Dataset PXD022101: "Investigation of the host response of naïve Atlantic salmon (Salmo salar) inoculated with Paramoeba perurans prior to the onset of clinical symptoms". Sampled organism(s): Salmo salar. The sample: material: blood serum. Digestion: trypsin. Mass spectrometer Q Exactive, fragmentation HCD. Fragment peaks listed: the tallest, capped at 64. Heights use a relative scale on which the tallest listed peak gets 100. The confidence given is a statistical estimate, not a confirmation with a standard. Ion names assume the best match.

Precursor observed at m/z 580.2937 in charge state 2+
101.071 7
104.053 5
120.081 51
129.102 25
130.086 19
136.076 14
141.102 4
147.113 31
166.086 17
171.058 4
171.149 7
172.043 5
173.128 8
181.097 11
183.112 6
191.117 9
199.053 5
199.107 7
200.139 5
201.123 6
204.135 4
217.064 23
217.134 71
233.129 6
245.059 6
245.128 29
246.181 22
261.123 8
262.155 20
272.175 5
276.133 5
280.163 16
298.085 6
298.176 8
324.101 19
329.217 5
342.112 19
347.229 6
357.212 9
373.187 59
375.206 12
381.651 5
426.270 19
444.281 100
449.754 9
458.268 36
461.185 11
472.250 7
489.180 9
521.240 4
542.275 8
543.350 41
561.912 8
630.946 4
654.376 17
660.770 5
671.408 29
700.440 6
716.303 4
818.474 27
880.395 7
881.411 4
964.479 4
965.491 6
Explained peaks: 147.113 is y1+, 246.181 is y2+, 347.229 is y3+, 444.281 is y4+, 543.350 is y5+, 272.175 is y5++, 671.408 is y6+, 818.474 is y7+, 458.268 is y8++, 245.059 is b2+, 342.112 is b3+, 489.180 is b4+, 716.303 is b6+, 129.102 is y1-H2O+, 130.086 is y1-NH3+, 329.217 is y3-H2O+, 426.270 is y4-H2O+, 654.376 is y6-NH3+, 449.754 is y8-NH3++, 324.101 is b3-H2O+, 217.064 is a2+, 461.185 is a4+, 173.128 is int. TV-CO, 181.097 is int. TP-H2O, 183.112 is int. TV-H2O, 199.107 is int. TP, 201.123 is int. TV, 217.134 is int. PF-CO, 245.128 is int. PF, 276.133 is int. FQ, 280.163 is int. VPT-H2O, 298.176 is int. VPT, 373.187 is int. PFQ, 375.206 is int. FQV, 101.071 is Q immonium, 120.081 is F immonium
Putative peptide: C[Pyro-carbamidomethyl]TPFQVPTVK - 75%; or something unlisted - 25%
Precursor neutral mass: 1158.573 Da